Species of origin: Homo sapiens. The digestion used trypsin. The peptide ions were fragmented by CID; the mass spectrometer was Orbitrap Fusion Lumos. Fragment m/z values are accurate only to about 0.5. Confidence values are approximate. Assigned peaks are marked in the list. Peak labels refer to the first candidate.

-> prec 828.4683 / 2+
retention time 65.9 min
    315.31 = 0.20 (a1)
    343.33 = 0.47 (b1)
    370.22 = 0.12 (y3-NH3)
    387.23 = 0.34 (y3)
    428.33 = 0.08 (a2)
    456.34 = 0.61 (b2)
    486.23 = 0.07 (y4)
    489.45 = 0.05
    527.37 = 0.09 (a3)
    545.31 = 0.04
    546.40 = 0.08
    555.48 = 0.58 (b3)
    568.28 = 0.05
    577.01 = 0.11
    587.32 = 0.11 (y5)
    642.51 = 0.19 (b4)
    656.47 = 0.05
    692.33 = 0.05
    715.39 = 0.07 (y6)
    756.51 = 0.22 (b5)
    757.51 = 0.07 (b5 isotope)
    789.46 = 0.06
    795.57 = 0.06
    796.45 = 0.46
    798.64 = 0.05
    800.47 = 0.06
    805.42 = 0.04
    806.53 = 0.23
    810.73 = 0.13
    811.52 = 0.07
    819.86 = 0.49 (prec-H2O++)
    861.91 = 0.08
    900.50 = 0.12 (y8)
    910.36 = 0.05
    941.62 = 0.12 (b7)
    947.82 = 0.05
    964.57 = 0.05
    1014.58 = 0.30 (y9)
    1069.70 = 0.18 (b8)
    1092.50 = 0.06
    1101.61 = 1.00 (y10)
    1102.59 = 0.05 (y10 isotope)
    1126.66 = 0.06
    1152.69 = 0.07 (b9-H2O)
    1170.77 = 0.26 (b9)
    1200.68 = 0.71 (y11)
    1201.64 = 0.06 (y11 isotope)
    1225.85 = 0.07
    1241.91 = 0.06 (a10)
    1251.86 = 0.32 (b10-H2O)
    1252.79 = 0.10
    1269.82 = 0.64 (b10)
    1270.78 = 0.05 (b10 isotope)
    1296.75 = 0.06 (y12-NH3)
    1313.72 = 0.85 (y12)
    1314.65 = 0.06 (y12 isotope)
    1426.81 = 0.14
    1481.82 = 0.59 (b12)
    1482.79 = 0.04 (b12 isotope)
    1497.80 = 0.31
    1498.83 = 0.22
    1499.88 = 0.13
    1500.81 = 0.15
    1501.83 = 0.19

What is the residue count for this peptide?
Peptide length = 13 residues.

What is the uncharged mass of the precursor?
The neutral mass is 1654.922 Da, from (m/z − 1.00728) × 2.

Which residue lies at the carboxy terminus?
Arginine [R].

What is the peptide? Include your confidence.
1. (tmt)-LLVSNANQTVPDR	0.99

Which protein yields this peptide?
E3 ubiquitin-protein ligase RNF146 (RNF146, Q9NTX7), residues 313 to 325.

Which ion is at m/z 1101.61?
m/z 1101.61 corresponds to y10, i.e. the last 10 residues (SNANQTVPDR), charge 1+.

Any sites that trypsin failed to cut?
No missed sites.